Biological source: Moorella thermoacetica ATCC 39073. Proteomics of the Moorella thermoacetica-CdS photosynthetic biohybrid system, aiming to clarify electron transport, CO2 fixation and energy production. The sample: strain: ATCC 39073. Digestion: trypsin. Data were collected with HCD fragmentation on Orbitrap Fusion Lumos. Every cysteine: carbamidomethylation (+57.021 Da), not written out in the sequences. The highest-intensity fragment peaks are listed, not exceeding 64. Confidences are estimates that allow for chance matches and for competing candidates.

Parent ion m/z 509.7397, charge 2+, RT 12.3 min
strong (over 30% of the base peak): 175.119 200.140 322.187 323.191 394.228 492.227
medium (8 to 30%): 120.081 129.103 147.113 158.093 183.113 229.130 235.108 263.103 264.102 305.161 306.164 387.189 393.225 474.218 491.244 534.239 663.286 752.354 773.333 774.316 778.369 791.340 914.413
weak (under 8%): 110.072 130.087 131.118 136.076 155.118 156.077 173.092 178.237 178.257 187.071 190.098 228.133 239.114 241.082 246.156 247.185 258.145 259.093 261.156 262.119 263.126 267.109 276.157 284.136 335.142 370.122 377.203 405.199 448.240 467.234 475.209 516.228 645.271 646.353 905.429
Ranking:
1. NLQEEEEK [confident]
Matched intensity: 24% | Bonds covered: 6 of 7 | Residues the ladder does not order: N1-L2
Peak assignments:
147.113 y(1)
276.157 y(2)
405.199 y(3)
534.239 y(4)
663.286 y(5)
791.340 y(6)
228.133 b(2)
129.103 y(1)-H2O
130.087 y(1)-NH3
258.145 y(2)-H2O
387.189 y(3)-H2O
516.228 y(4)-H2O
645.271 y(5)-H2O
773.333 y(6)-H2O
774.316 y(6)-NH3
467.234 b(4)-H2O
200.140 a(2)